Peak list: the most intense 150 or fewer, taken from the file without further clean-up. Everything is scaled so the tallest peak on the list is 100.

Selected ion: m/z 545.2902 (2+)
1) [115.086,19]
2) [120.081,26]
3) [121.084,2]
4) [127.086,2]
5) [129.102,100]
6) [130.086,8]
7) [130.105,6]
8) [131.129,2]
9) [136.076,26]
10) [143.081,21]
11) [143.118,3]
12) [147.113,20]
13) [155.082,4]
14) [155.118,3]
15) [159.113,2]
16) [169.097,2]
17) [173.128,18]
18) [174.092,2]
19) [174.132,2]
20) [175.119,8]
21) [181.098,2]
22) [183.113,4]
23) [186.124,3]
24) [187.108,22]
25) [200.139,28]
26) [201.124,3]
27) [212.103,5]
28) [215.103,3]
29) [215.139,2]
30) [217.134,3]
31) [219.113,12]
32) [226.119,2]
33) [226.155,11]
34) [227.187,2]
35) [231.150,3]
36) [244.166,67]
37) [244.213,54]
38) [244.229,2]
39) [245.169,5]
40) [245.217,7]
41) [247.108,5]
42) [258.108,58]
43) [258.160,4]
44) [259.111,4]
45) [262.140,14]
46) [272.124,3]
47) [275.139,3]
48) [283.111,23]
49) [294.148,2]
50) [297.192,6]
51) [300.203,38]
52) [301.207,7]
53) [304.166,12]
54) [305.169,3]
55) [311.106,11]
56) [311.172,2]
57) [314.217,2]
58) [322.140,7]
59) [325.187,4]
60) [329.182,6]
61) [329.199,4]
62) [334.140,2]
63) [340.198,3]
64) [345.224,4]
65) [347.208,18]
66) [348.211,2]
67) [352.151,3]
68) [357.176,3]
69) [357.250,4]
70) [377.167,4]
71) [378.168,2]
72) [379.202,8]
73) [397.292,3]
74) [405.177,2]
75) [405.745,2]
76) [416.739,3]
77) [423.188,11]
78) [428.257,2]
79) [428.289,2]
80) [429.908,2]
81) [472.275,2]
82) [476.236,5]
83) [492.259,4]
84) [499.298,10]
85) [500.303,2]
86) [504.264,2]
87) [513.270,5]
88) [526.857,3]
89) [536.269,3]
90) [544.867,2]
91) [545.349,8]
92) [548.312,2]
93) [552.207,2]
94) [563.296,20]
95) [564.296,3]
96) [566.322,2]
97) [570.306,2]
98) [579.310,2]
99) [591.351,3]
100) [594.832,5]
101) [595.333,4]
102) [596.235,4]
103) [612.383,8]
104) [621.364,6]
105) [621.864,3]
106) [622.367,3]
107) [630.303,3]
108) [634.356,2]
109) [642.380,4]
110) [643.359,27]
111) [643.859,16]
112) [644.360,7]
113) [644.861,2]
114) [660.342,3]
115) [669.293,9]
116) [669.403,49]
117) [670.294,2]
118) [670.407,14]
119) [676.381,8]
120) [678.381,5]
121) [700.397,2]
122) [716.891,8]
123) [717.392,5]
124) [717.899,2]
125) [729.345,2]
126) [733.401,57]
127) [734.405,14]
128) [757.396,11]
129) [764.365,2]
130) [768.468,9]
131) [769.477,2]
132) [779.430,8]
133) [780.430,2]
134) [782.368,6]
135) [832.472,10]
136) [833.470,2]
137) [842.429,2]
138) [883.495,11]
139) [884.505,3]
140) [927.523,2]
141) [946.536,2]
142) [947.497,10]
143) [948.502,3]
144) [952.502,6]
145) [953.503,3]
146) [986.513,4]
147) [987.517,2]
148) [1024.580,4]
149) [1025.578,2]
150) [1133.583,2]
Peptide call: AADVGLAM[Oxidation]GIR
Probability correct: 0.99
Mods: oxidation on M8 | Elemental formula: C45H80N14O15S | Precursor error: +0.9 ppm | Bonds covered: 8 of 10 | Neutral mass: 1088.566 Da | Order not fixed by the main ion series: G9-I10
Ions assigned:
- a2, 115.086
- b2, 143.081
- y1, 175.119
- b3, 258.108
- b3 M+1, 259.111
- internal-DVG, 272.124
- a4, 329.182
- y3, 345.224
- b4, 357.176
- y8++, 416.739
- y4, 492.259
- y5-CH4SO, 499.298
- y5-CH4SO M+1, 500.303
- y5, 563.296
- y5 M+1, 564.296
- y6-CH4SO, 612.383
- y7-CH4SO, 669.403
- y7-CH4SO M+1, 670.407
- y6, 676.381
- y7, 733.401
- y7 M+1, 734.405
- y8-CH4SO, 768.468
- y8-CH4SO M+1, 769.477
- y8, 832.472
- y8 M+1, 833.470
- y9-CH4SO, 883.495
- y9-CH4SO M+1, 884.505
- y9, 947.497
- y9 M+1, 948.502
Likely interfering peptide: M[Oxidation]YTSYAIPK, charge 2, m/z 545.27; its peaks: y1 147.113, y2 244.166, b2 311.106, y3 357.250, y4 428.289, y5 591.351, y6 678.381, y7 779.430

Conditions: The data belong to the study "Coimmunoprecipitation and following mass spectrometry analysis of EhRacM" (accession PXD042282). The analysed material came from Entamoeba histolytica HM-1:IMSS. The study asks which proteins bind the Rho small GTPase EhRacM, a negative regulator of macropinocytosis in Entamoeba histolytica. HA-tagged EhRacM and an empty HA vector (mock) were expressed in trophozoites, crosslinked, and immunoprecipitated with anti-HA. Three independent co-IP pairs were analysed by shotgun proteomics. Sample details: strain: HM-1:IMSS; material: trophozoites; genotype: empty vector (pEhEx-HA mock); treatment: DSP crosslinking; medium: BIS medium; extract: anti-HA co-immunoprecipitation eluate. The proteins had been digested by trypsin. The experiment used Orbitrap Fusion Lumos as its mass spectrometer.